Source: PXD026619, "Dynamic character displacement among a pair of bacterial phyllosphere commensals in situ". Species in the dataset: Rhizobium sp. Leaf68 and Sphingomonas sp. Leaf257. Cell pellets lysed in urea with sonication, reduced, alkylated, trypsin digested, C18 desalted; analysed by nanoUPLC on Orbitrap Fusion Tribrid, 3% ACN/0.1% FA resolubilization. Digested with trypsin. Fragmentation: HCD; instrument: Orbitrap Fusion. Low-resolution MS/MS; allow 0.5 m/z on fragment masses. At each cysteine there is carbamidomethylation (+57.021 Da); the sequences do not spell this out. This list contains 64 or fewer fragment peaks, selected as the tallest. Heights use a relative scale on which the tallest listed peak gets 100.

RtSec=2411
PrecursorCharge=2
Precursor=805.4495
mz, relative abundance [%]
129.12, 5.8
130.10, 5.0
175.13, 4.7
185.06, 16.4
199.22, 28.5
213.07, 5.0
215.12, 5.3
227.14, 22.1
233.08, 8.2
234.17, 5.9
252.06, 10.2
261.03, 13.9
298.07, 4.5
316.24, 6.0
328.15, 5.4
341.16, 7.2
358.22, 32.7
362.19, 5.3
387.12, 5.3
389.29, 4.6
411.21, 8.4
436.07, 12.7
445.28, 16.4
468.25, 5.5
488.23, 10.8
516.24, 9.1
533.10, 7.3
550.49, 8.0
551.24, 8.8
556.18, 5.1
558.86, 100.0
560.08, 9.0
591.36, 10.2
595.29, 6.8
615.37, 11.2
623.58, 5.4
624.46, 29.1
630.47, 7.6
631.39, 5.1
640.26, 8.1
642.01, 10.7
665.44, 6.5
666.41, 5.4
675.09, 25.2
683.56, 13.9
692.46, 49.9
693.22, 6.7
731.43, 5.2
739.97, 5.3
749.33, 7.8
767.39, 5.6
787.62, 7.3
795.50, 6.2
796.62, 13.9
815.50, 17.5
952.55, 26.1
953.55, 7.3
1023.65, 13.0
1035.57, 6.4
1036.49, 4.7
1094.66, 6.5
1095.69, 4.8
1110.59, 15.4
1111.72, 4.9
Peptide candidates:
  IITTASAHSLVASPNK (confidence 0.99)
Modifications: none | Elemental formula: C70H120N20O23 | Calculated monoisotopic mass: 1608.8835 Da | Error: +0.6 ppm | Share of listed intensity explained: 49% | Backbone bonds with an ion: 12 of 15
Peak identities: 129.12 -> y1-H2O, 199.22 -> a2, 227.14 -> b2, 261.03 -> y2, 328.15 -> b3, 341.16 -> y3-NH3, 358.22 -> y3, 411.21 -> b4-H2O, 445.28 -> y4, 516.24 -> y5, 591.36 -> y12^2+, 615.37 -> y6, 630.47 -> a7, 640.26 -> b7-H2O, 642.01 -> y13^2+, 683.56 -> y14-H2O^2+, 692.46 -> y14^2+, 795.50 -> b8, 796.62 -> prec-H2O^2+, 815.50 -> y8, 952.55 -> y9, 953.55 -> y9 13C, 1023.65 -> y10, 1094.66 -> b11, 1095.69 -> b11 13C, 1110.59 -> y11, 1111.72 -> y11 13C